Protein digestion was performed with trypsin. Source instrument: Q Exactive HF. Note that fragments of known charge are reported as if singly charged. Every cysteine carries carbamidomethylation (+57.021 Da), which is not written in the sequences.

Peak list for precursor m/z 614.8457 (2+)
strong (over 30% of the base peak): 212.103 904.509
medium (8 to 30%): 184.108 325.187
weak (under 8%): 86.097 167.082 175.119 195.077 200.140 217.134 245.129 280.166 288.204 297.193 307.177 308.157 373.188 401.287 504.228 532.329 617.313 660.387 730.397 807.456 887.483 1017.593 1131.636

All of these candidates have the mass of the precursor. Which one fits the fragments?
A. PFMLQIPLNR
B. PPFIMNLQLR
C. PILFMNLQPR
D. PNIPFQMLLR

D, peptide PNIPFQMLLR.

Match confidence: confident, 99%
Peak identities: 86.097 -> immonium L/I; 175.119 -> y(1); 184.108 -> a(2); 195.077 -> b(2)-NH3; 212.103 -> b(2); 217.134 -> internal PF-CO; 245.129 -> internal PF; 288.204 -> y(2); 297.193 -> a(3); 307.177 -> b(3)-H2O; 308.157 -> b(3)-NH3; 325.187 -> b(3); 373.188 -> internal PFQ; 401.287 -> y(3); 504.228 -> internal PFQM; 532.329 -> y(4); 617.313 -> internal PFQML; 660.387 -> y(5); 730.397 -> internal PFQMLL; 807.456 -> y(6); 887.483 -> y(7)-NH3; 904.509 -> y(7); 1017.593 -> y(8); 1131.636 -> y(9)